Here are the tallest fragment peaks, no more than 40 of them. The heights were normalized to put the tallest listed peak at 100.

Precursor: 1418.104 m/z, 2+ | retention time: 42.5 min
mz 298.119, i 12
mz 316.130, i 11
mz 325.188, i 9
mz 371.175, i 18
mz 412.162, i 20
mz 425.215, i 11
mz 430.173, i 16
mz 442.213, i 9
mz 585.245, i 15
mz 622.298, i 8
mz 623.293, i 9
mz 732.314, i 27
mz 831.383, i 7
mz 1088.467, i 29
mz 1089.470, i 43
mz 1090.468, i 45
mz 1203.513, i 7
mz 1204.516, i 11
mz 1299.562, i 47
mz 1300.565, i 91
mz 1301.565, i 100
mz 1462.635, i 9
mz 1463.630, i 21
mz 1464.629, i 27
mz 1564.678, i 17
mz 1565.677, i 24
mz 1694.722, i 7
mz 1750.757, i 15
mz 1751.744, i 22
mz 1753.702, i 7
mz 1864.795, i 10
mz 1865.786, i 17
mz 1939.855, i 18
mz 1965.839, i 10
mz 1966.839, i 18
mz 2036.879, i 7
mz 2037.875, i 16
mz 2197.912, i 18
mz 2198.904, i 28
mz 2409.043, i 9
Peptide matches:
1. EWNPIC(+57.02)ATNGETYPNPC(+57.02)VFC(+57.02)SYR | 90%
Bond coverage: 9 of 22; Protein match: Kazal-like domain-containing protein (A0A3Q2LLY5); Protein positions: 52-74; Organism: Equus caballus; Measured neutral mass: 2834.193 Da
Fragment assignments: y10 = 1299.562 | y8 = 1088.467 | y5 = 732.314 | b3-H2O = 412.162 | internal PIC(+57.02) = 371.175 | b3 = 430.173 | y4 = 585.245 | b2-H2O = 298.119 | y3 = 425.215 | b2 = 316.130 | internal NPI = 325.188 | internal PIC(+57.02)A = 442.213 | y11 = 1462.635 | b5-H2O = 622.298 | y6 = 831.383 | y20²⁺ = 1203.513

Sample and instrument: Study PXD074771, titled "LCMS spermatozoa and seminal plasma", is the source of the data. The sample comes from Equus caballus. Sample conditions: material: seminal plasma. Digestion was done with trypsin. Fragmentation by HCD; spectra measured on Q Exactive HF.